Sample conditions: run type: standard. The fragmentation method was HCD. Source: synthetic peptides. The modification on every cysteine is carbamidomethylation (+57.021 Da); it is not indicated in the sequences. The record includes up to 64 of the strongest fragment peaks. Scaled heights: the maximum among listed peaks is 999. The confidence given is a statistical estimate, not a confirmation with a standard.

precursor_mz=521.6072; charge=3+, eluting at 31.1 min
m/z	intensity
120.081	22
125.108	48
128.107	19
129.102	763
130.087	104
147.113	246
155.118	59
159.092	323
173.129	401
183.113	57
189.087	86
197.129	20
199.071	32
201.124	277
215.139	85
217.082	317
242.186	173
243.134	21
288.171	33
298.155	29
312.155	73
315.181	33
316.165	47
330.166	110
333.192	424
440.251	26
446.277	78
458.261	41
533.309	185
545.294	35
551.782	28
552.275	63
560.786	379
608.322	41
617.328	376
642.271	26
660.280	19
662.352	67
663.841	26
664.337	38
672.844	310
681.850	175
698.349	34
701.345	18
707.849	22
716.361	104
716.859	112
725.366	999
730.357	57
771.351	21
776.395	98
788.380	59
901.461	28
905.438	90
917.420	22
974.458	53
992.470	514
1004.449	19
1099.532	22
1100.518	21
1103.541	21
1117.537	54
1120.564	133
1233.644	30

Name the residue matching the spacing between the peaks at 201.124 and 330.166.
Observed 129.042, residue mass 129.043, matched to glutamate (E).

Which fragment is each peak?
147.113,y(1)
333.192,y(2)
446.277,y(3)
533.309,y(4)
662.352,y(5)
776.395,y(6)
905.438,y(7)
992.470,y(8)
1120.564,y(9)
560.786,y(9)++
1233.644,y(10)
617.328,y(10)++
681.850,y(11)++
725.366,y(12)++
201.124,b(2)
330.166,b(3)
901.461,b(8)
1117.537,b(10)
129.102,y(1)-H2O
130.087,y(1)-NH3
315.181,y(2)-H2O
316.165,y(2)-NH3
974.458,y(8)-H2O
1103.541,y(9)-NH3
551.782,y(9)-H2O++
552.275,y(9)-NH3++
608.322,y(10)-H2O++
672.844,y(11)-H2O++
716.361,y(12)-H2O++
716.859,y(12)-NH3++
183.113,b(2)-H2O
312.155,b(3)-H2O
1099.532,b(10)-H2O
1100.518,b(10)-NH3
173.129,a(2)
189.087,int SE-CO
199.071,int SE-H2O
215.139,int EL-CO
217.082,int SE
242.186,int LK
243.134,int EL
458.261,int SELK
159.092,immonium W

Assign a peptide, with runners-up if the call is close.
LSELKSENESLWK (prob. 99%)

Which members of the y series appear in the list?
y1, y2, y3, y4, y5, y6, y7, y8, y9, y10, y11 and y12.